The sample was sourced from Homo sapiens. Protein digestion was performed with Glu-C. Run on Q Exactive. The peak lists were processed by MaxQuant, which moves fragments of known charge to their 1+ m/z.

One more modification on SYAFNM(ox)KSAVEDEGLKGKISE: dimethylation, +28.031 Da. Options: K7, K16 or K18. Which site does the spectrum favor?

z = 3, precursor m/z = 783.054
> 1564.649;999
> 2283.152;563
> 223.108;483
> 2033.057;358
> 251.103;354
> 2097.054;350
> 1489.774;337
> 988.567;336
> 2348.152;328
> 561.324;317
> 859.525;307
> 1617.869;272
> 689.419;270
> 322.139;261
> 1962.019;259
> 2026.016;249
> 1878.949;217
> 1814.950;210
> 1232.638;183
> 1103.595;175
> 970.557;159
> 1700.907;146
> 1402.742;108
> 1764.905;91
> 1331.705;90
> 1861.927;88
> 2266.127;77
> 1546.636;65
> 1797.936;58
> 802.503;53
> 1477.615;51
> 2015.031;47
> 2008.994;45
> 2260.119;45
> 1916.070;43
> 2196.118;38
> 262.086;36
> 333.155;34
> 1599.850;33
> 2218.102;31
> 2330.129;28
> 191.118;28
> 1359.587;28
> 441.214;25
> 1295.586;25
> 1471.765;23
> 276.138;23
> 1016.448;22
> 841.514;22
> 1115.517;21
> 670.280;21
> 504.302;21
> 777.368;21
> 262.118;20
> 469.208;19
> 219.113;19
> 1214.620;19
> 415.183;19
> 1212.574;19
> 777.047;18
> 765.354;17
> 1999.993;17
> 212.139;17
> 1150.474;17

ion(s): y4 at 504.302 and y5 at 561.324 | fits: K18 | does not fit: K16. K18 accounts for y5 at 561.324, y9 at 988.567 and y14 at 1489.774, which K7 cannot do. K18 bears the modification, and the peptide is SYAFNM(ox)KSAVEDEGLKGK(me2)ISE.

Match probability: 85%
Identified fragments: y4 (504.30), y5 (561.32), y6 (689.42), y7 (802.50), y8 (859.53), y9 (988.57), y10 (1103.60), y11 (1232.64), y12 (1331.71), y13 (1402.74), y14 (1489.77), y15 (1617.87), y16 (1764.91), y17 (1878.95), y18 (2026.02), y19 (2097.05), y20 (2260.12), b2 (251.10), b3 (322.14), b4 (469.21), b9 (1016.45), b10 (1115.52), b12 (1359.59), b18 (1999.99), y8-H2O (841.51), y9-H2O (970.56), y11-H2O (1214.62), y14-H2O (1471.77), y15-H2O (1599.85), y16-CH4SO (1700.91), y17-CH4SO (1814.95), y17-NH3 (1861.93), y18-CH4SO (1962.02), y18-NH3 (2008.99), y19-CH4SO (2033.06), y20-CH4SO (2196.12), b12-CH4SO (1295.59), a2 (223.11), a4 (441.21), precursor-H2O^3 (777.05), internal-AF-CO (191.12), internal-AF (219.11), internal-NM(ox) (262.09), internal-FN (262.12), internal-M(ox)K (276.14), internal-AFN (333.16), internal-AVED (415.18)